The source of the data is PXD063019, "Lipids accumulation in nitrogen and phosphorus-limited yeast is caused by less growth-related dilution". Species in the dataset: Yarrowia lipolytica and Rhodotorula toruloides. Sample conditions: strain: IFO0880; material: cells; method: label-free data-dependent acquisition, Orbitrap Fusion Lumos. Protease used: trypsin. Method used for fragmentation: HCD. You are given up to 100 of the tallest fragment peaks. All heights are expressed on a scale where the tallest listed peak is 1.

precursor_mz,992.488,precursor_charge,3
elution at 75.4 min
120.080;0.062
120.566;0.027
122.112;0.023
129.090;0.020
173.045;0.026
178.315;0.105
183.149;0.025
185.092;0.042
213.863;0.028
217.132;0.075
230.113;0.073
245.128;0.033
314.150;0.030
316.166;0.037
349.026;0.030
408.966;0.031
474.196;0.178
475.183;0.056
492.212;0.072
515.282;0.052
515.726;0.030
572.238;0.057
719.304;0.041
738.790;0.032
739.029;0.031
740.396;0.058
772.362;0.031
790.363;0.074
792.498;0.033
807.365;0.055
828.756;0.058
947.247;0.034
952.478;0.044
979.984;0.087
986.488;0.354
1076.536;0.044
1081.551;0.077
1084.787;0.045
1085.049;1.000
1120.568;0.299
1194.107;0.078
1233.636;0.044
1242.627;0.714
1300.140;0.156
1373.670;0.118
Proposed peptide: QTFDPFAPLSSSTSTNGRPPFPQPSSPK (90%)
Chemical formula: C133H199N35O43 | Cleavages seen: 9 of 27 | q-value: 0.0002 | Protein match: BY PROTMAP: gi|472583341|gb|EMS20984.1| ribonuclease III [Rhodosporidium toruloides NP11] gi|647401870|emb|CDR48225.1| RHTO0S16e03950g1_1 [Rhodosporidium toruloides] (FGENESH: predicted gene_2.170, A0A0K3C9D9) | Position in protein: 19-46 | Neutral mass: 2974.442 Da | Order not fixed by the main ion series: Q1-T2, P8-L9, S10-F21, P22-Q23, P24-K28
What each peak is:
- 120.08: immonium F
- 185.09: int PS
- 217.13: int PF-CO
- 230.11: b2
- 245.13: int PF
- 316.17: int PFA
- 474.20: b4-H2O
- 475.18: b4-NH3
- 492.21: b4
- 515.28: y5
- 572.24: b5-NH3
- 719.30: b6-NH3
- 740.40: y7
- 807.37: b7
- 979.98: y19(2+)
- 986.49: parent-H2O(3+)
- 1076.54: y21-NH3(2+)
- 1085.05: y21(2+)
- 1120.57: y22(2+)
- 1194.11: y23(2+)
- 1242.63: y24(2+)
- 1300.14: y25(2+)
- 1373.67: y26(2+)